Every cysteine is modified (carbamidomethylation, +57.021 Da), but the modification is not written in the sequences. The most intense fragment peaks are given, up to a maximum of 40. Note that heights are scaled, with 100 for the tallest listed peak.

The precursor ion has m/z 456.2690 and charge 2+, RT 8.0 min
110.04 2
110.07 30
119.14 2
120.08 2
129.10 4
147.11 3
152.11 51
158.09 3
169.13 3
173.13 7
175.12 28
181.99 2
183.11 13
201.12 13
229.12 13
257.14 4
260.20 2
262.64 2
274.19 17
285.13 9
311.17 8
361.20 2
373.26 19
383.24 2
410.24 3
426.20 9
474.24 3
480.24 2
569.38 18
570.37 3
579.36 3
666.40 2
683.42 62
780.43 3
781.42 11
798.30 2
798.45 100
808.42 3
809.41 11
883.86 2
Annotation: y1 175.12; y2 274.19; y3 373.26; y4 569.38; y5 683.42; y6 798.45; b2 229.12; y1-NH3 158.09; y5-NH3 666.40; y6-H2O 780.43; y6-NH3 781.42; a2 201.12; internal-NK[Crotonyl] 311.17; internal-NK[Crotonyl]V 410.24; internal-DNK[Crotonyl] 426.20
Interpretation: IDNK[Crotonyl]VVR - 0.99
Formula: C40H70N12O12; Monoisotopic mass: 910.5236 Da; Explained intensity: 64%; Bonds covered: 6 of 6; Protein match: D-galactose/methyl-galactoside binding periplasmic protein MglB (mglB, P0AEE5); Organism: Escherichia coli

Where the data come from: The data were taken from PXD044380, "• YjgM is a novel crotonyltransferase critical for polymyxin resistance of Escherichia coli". The sample was obtained from Escherichia coli. Sample conditions: material: whole-cell protein; genotype: wild type; extract: crotonyl-lysine peptide enrichment. Proteolysis: trypsin. The instrument was Q Exactive, and the fragmentation method was HCD.